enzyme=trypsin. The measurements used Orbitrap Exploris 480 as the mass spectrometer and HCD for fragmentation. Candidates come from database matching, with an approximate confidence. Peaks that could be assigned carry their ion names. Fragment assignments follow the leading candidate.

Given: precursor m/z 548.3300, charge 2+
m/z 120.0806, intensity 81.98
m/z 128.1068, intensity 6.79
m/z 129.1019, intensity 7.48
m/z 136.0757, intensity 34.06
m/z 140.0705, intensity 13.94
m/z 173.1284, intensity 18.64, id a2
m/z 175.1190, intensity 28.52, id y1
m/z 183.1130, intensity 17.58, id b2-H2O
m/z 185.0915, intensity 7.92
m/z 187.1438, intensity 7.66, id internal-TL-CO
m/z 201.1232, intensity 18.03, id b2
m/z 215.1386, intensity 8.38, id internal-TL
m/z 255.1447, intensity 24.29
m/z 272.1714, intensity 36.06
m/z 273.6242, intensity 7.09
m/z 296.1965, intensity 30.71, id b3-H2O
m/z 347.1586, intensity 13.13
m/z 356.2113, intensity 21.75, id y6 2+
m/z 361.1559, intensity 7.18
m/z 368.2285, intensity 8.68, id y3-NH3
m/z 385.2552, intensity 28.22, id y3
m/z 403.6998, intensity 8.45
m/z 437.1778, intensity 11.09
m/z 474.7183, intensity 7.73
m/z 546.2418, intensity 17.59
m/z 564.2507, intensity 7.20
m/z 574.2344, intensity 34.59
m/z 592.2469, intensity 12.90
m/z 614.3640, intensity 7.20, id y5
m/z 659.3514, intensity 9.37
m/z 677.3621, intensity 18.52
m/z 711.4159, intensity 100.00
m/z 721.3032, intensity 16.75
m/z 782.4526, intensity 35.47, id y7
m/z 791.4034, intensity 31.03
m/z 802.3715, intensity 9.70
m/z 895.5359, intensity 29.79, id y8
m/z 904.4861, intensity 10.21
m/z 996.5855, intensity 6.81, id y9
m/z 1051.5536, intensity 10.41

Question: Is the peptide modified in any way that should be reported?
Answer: No, nothing to report.

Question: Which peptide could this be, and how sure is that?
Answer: {"VTLAPTQPIR": "98%"}

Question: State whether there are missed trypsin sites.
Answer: No, none.

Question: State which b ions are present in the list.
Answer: b2.

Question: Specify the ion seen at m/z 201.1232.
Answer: Ion b2 is the peak at m/z 201.1232: the first 2 residues (VT), charge 1+.

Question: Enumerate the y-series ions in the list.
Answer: y1, y3, y5, y6, y7, y8 and y9.